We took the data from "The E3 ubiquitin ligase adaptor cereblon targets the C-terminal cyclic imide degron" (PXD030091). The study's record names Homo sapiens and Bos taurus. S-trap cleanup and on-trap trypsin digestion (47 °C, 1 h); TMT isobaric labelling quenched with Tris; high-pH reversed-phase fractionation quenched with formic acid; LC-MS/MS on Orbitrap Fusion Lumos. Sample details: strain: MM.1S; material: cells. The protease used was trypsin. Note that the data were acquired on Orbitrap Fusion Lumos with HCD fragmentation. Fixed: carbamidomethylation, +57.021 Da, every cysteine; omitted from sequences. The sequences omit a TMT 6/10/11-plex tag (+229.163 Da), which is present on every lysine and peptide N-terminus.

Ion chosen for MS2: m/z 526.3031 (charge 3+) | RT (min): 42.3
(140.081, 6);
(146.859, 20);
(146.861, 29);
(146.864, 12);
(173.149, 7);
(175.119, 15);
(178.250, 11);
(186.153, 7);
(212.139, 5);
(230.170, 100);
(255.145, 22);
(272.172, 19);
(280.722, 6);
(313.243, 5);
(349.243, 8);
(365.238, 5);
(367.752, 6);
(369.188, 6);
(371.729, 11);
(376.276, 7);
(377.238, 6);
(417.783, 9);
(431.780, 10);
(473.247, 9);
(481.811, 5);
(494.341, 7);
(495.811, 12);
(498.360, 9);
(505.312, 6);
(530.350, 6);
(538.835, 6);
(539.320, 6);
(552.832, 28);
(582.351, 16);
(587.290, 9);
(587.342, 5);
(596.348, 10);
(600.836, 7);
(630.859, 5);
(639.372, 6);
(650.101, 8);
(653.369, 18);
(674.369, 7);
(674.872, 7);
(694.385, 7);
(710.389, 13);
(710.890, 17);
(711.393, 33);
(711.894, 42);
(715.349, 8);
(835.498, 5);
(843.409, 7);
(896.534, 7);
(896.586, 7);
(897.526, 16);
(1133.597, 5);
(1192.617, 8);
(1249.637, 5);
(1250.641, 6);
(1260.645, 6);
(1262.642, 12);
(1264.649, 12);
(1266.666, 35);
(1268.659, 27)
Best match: FKQQNSNPR - 99%
Formula: C63[13C]8H115N19[15N]2O19
Precursor error: -0.8 ppm
Intensity explained: 38%
Bond coverage: 8 of 8
Organism: Homo sapiens
Measured neutral mass: 1575.887 Da
Order not fixed by the main ion series: none
Ions assigned: 175.12: y1, 272.17: y2, 473.25: y4, 587.29: y5, 715.35: y6, 843.41: y7, 600.84: y8++, 377.24: b1, 367.75: b2++, 431.78: b3++, 495.81: b4++, 552.83: b5++, 596.35: b6++, 653.37: b7++, 255.15: y2-NH3, 369.19: y3-NH3, 587.34: b6-H2O++, 349.24: a1, 230.17: cleaved tag